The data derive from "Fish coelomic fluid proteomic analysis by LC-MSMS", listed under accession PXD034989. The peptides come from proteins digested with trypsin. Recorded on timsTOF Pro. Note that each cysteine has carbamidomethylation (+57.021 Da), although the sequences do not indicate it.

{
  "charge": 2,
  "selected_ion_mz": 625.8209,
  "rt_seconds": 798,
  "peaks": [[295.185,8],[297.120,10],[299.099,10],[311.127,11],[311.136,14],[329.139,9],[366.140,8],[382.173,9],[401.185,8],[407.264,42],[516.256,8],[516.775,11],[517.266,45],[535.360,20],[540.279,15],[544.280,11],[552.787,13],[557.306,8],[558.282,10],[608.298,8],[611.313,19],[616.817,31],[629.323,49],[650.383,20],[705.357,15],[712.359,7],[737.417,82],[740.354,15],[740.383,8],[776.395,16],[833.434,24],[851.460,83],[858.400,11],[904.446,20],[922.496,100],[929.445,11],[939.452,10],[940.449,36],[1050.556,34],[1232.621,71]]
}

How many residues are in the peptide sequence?
Residue count: 11.

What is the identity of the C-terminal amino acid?
K (lysine).

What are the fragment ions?
b3-H2O 311.136
b4-H2O 382.173
y3 407.264
y9-H2O++ 516.775
y9-NH3++ 517.266
y4 535.360
y10-NH3++ 552.787
parent-H2O++ 616.817
y5 650.383
y6 737.417
y7 851.460
y8 922.496
b9-H2O 939.452
y9 1050.556

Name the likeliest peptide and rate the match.
EAQANSDKLFK
ID confidence: 99%

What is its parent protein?
Serotransferrin (tfa, A0A6P6R1R1, Carassius auratus), residues 602 to 612 (not unique: other genes encoding it, 1).

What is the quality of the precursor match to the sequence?
Calculation gives m/z 625.8224, hence an error of -2.4 ppm.

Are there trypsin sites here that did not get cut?
1, C-terminal to K8.

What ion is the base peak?
The signal at m/z 922.496 corresponds to y8, namely the last 8 residues (ANSDKLFK), charge 1+.